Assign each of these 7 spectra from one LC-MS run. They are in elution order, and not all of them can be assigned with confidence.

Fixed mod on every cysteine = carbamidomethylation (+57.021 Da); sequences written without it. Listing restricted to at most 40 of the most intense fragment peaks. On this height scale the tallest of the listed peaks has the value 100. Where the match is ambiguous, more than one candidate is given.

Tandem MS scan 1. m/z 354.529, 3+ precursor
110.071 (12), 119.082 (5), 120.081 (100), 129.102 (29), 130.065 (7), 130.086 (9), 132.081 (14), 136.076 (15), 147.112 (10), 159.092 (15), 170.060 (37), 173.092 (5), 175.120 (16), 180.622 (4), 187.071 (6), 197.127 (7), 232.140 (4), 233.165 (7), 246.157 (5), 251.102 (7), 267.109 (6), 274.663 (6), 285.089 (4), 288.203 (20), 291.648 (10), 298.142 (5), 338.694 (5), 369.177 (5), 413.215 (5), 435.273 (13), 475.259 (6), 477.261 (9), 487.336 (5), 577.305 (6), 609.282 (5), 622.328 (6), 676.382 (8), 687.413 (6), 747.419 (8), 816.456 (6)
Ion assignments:
imm. F	120.081
y1	175.120
y2	288.203
b3-NH3	298.142
y6++	338.694
b4-NH3	369.177
y3	435.273
y6	676.382
y7	747.419
Call: KADAAT[-18.0106]SFLR
Estimated confidence: tentative
Other possibilities: KADAATS[-18.0106]FLR [speculative]
Precursor neutral mass: 1060.565 Da

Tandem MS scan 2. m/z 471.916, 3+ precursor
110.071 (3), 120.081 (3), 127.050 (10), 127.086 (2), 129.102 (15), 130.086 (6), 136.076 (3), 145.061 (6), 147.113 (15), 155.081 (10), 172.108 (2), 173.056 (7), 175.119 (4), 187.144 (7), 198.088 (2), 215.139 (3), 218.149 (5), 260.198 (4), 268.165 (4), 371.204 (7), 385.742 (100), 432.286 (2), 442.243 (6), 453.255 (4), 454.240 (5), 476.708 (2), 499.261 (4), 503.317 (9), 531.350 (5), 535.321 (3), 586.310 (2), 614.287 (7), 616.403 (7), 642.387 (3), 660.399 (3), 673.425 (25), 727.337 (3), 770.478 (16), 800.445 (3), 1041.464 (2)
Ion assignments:
y1-H2O	129.102
y1-NH3	130.086
y1	147.113
y3++	187.144
y2	260.198
b3	371.204
b4	442.243
b10-H2O++	476.708
b5	499.261
y5	531.350
b6	614.287
y6-H2O	642.387
y6	660.399
y8	800.445
b11	1041.464
Call: RDVAGDAS[-18.0106]ESALLK
Estimated confidence: fair
Other possibilities: RDVAGDASE[-18.0106]SALLK [speculative]
Precursor neutral mass: 1412.726 Da

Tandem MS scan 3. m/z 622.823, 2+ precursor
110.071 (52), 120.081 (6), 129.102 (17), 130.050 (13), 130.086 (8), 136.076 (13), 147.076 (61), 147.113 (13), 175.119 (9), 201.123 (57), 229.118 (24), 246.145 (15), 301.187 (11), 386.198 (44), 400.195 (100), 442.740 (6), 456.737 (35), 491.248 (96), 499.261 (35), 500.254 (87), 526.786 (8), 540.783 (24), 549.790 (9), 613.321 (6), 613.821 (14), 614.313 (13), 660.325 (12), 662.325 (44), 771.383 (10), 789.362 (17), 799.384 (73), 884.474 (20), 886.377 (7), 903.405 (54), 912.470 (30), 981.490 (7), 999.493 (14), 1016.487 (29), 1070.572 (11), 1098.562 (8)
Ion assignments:
imm. H	110.071
y1-NH3	130.050
imm. Y	136.076
y1	147.076
int IS	201.123
y2-NH3	229.118
y2	246.145
b6++	400.195
b7++	456.737
b8-H2O++	491.248
b4	499.261
b8++	500.254
b9-H2O++	540.783
b9++	549.790
precursor-H2O++	613.821
precursor-NH3++	614.313
b5	662.325
b6	799.384
a7	884.474
b7	912.470
b8-H2O	981.490
b8	999.493
a9	1070.572
b9	1098.562
Call: NRLDYHISVQ
Estimated confidence: firm
Matched intensity: 77%
Precursor neutral mass: 1243.631 Da
Cleavage: one end was not made by the enzyme

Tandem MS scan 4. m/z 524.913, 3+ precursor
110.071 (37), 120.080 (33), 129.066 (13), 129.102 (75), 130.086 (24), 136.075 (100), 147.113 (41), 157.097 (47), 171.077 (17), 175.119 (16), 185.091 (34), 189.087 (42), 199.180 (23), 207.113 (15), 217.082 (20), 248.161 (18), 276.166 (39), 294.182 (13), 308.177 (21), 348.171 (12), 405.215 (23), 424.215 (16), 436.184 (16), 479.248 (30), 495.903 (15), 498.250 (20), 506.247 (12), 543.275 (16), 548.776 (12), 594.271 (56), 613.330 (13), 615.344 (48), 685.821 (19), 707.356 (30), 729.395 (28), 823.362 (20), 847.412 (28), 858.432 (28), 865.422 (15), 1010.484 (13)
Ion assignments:
imm. H	110.071
imm. F	120.080
a2	157.097
y1	175.119
b2	185.091
y2	276.166
y5++	308.177
y12+++	495.903
y8++	506.247
y5	615.344
y11-H2O++	685.821
y6	729.395
y7	858.432
Call: SPEFTH[+15.9949]ENPLETR
Estimated confidence: tentative
Other possibilities: SP[+15.9949]EFTHENPLETR [speculative]
Precursor neutral mass: 1571.717 Da

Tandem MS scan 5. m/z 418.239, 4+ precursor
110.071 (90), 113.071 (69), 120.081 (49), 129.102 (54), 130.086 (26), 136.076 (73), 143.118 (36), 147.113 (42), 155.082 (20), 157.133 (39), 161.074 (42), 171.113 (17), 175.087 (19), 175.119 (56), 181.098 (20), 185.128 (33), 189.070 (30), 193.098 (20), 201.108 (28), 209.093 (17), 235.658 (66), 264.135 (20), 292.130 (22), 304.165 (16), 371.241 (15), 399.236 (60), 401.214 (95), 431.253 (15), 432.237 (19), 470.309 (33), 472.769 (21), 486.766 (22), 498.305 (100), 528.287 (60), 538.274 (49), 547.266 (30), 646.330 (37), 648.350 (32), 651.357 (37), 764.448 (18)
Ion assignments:
imm. H	110.071
y1	175.119
int T[-18.0106]P	181.098
y3++	201.108
y2	304.165
a3	371.241
b3	399.236
y3	401.214
y7++	431.253
a4	470.309
y8++	472.769
b4	498.305
y9-H2O++	528.287
y4	538.274
y5	651.357
y6	764.448
Call: LREVVET[-18.0106]PLLHPER
Estimated confidence: good
Matched intensity: 46%
Precursor neutral mass: 1668.927 Da

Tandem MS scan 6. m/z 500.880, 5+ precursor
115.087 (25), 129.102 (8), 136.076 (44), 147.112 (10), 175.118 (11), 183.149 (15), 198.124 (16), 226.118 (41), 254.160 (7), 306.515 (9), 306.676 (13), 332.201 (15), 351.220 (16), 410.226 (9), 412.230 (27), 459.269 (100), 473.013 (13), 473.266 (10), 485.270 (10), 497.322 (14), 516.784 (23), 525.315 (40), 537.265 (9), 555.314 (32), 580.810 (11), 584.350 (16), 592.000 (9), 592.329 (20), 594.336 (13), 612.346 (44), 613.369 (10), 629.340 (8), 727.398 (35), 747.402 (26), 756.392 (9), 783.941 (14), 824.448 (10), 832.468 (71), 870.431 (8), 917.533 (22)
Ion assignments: -
Call: no peptide assigned
Precursor neutral mass: 2499.364 Da

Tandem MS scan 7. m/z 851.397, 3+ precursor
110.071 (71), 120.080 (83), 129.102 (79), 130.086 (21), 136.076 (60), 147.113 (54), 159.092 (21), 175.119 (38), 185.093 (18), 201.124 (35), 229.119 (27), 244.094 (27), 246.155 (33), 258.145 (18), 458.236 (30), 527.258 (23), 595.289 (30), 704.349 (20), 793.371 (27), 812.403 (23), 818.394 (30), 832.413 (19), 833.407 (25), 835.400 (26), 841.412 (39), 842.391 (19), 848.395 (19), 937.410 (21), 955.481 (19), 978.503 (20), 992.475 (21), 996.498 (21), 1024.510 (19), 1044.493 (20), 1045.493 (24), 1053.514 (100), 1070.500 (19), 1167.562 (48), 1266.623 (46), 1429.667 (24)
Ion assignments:
imm. H	110.071
imm. F	120.080
imm. Y	136.076
y1	175.119
a2	201.124
b2	229.119
int DQ	244.094
y2	246.155
y4	458.236
y9++	527.258
y5	595.289
y9	1053.514
y10	1167.562
y11	1266.623
y12	1429.667
Call: IDQADFQGFTYVNPDFVHPDAR
Estimated confidence: good
Matched intensity: 51%
Precursor neutral mass: 2551.169 Da
Cleavage: one end was not made by the enzyme

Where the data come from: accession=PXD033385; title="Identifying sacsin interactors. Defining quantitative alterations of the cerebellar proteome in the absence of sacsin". Organisms in this study: Homo sapiens and Mus musculus. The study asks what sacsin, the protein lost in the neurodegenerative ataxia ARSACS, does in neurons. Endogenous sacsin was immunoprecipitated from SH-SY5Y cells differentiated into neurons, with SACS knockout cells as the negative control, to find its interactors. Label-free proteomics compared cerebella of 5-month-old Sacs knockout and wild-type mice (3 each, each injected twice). Mouse cerebellum lysed in 8 M urea, in-solution trypsin digestion, label-free nLC-ESI-MS/MS on Orbitrap Exploris 480; sacsin immunoprecipitation eluates from differentiated SH-SY5Y cells analysed on Q Exactive HF. Experimental condition: strain: C57BL/6; material: cerebellum; genotype: Sacs knockout; extract: whole tissue lysate (8 M urea); method: Orbitrap Exploris 480. Proteins were cut into peptides with trypsin. MS2 fragmentation method: HCD.